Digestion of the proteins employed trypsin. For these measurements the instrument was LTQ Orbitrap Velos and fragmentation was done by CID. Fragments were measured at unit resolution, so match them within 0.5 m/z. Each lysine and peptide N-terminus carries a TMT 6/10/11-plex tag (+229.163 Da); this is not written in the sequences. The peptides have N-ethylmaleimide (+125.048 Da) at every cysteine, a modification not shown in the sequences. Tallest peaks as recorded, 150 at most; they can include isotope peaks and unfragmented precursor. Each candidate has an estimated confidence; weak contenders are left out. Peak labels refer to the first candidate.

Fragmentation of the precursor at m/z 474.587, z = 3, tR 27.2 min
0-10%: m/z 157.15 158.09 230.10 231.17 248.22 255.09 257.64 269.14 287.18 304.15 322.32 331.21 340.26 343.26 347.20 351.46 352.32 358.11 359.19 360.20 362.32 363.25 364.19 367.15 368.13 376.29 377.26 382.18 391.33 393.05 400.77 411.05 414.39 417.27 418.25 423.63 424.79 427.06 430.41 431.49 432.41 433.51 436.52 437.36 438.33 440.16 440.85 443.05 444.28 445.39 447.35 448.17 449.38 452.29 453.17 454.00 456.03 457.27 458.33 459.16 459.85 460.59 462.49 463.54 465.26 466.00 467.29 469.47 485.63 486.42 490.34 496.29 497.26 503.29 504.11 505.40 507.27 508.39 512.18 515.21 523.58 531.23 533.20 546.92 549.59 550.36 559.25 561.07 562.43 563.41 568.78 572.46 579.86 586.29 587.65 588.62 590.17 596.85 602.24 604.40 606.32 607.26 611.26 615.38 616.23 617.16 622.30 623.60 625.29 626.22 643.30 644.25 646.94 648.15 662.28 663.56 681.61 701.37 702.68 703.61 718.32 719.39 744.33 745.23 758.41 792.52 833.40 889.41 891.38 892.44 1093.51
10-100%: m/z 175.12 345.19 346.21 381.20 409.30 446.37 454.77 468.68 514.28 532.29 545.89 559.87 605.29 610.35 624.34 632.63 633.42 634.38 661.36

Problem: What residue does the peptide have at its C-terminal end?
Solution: Residue: arginine (R).

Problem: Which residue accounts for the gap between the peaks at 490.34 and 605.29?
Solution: Gap of 114.95 observed, consistent with residue mass 115.03 for aspartate (D).

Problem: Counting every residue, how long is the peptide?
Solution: Number of residues: 9.

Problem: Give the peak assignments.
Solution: [(175.12, "y1 +R"), (304.15, "y2 +E"), (417.27, "y3 +L"), (514.28, "y4 +P"), (257.64, "y4++"), (661.36, "y5 +F"), (409.30, "y6++ +R"), (532.29, "y8++ +MD"), (359.19, "b1 +E"), (490.34, "b2 +M"), (605.29, "b3 +D"), (381.20, "b4++ +R"), (454.77, "b5++ +F"), (503.29, "b6++ +P"), (559.87, "b7++ +L"), (624.34, "b8++ +E"), (158.09, "y1-NH3"), (744.33, "b4-NH3"), (891.38, "b5-NH3"), (468.68, "precursor-H2O+++"), (360.20, "b1 iso1"), (418.25, "y3 iso1"), (515.21, "y4 iso1"), (606.32, "b3 iso1"), (662.28, "y5 iso1"), (745.23, "b4-NH3 iso1"), (892.44, "b5-NH3 iso1")]

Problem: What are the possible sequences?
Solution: EMDRFPLER
Confidence: 99%

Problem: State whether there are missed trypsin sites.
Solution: No cut occurred after R4, so the count is 1.

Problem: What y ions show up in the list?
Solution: y1, y2, y3, y4, y5, y6 and y8.